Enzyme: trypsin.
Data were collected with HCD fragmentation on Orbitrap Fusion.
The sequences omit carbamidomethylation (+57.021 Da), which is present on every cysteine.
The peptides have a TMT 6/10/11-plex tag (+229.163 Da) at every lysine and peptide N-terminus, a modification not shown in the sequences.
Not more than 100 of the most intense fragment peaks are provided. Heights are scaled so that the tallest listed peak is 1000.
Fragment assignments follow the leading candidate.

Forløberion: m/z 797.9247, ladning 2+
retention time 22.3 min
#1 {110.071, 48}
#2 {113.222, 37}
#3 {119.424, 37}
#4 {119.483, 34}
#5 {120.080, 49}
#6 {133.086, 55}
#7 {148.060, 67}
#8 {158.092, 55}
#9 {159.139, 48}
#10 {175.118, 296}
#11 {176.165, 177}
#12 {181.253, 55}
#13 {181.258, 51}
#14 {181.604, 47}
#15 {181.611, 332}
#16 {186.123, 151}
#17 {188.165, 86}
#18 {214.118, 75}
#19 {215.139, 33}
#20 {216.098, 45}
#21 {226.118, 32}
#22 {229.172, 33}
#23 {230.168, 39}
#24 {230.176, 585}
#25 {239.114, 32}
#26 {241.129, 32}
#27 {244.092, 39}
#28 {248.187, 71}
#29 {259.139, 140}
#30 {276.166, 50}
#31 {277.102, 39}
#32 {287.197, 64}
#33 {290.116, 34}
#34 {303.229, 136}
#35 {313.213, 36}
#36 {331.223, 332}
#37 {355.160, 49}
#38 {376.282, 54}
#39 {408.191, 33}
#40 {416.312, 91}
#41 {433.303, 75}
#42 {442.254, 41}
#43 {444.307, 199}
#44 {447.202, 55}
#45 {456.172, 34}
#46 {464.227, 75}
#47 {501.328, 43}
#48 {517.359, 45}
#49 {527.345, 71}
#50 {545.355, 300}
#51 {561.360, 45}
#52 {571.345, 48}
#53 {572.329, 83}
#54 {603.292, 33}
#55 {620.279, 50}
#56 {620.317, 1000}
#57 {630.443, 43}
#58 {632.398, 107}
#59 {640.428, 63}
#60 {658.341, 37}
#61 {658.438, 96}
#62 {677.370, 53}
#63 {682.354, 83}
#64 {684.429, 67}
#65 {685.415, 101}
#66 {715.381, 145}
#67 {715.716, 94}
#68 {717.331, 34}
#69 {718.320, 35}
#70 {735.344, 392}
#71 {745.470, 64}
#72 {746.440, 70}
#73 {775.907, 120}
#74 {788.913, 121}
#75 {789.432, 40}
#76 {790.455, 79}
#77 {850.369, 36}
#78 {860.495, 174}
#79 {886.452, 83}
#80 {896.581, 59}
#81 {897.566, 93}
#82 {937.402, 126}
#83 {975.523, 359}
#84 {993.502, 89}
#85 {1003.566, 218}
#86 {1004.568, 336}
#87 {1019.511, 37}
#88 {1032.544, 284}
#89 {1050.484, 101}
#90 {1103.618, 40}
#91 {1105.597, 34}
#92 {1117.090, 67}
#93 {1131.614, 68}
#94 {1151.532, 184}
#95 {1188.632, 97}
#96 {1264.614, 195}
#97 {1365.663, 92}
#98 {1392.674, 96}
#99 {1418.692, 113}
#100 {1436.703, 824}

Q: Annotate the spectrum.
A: {"175.12": "y1", "276.17": "y2", "464.23": "y4", "620.32": "y6", "735.34": "y7", "850.37": "y8", "937.40": "y9", "1050.48": "y10", "1151.53": "y11", "1264.61": "y12", "331.22": "b1", "444.31": "b2", "545.36": "b3", "658.44": "b4", "745.47": "b5", "860.50": "b6", "975.52": "b7", "1032.54": "b8", "1131.61": "b9", "1188.63": "b10", "158.09": "y1-NH3", "259.14": "y2-NH3", "447.20": "y4-NH3", "603.29": "y6-NH3", "717.33": "y7-H2O", "718.32": "y7-NH3", "527.35": "b3-H2O", "640.43": "b4-H2O", "303.23": "a1", "416.31": "a2", "517.36": "a3", "630.44": "a4", "1103.62": "a9", "788.91": "parent-H2O++", "214.12": "internal-GVG", "215.14": "internal-LT", "290.12": "internal-GMT", "230.17": "whole tag"}

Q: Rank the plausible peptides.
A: TLTISDN(deam)GVGMTR
How sure: 0.99
Runners-up: n/a

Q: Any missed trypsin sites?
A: None present.

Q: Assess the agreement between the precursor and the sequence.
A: Compared with the calculated m/z (797.9190), the error amounts to +7.1 ppm.